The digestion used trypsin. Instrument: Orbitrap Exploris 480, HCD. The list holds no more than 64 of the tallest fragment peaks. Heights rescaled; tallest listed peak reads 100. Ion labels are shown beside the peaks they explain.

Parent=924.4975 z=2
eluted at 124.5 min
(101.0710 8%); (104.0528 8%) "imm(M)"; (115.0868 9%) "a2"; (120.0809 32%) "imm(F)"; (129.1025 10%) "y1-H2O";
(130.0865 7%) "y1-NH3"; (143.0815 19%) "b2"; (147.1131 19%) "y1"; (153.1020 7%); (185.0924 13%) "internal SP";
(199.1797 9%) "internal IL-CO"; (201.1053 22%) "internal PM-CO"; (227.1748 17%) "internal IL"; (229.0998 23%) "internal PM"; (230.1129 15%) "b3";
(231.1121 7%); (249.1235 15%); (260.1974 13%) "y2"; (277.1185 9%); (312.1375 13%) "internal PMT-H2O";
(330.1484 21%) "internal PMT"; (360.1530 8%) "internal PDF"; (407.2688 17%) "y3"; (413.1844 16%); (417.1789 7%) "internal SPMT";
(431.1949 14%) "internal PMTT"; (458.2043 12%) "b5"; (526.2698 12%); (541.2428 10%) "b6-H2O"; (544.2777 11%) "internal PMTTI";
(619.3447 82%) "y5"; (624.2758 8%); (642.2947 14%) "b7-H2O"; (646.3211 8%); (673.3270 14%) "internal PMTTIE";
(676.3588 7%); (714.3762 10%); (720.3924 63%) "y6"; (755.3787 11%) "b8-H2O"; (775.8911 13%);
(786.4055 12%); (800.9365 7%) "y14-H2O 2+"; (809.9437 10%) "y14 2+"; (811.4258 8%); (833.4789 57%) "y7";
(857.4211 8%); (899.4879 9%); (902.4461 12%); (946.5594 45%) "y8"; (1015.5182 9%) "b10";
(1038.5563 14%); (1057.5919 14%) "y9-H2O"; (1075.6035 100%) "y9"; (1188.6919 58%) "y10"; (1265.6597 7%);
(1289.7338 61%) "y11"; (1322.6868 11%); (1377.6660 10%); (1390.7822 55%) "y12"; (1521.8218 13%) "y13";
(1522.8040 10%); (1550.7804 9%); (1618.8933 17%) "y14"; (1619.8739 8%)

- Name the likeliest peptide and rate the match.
  AASPMTTIEILTPDFLK
Certainty: high, 99%

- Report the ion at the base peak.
  m/z 1075.6035 is assigned as y9, that is, the last 9 residues (EILTPDFLK), charge 1+.

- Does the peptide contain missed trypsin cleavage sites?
  None were missed.

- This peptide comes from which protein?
  Lipoyl synthase (lipA, Q1MH26, Rhizobium johnstonii), residues 151 to 167; number of other genes with the same peptide: 1.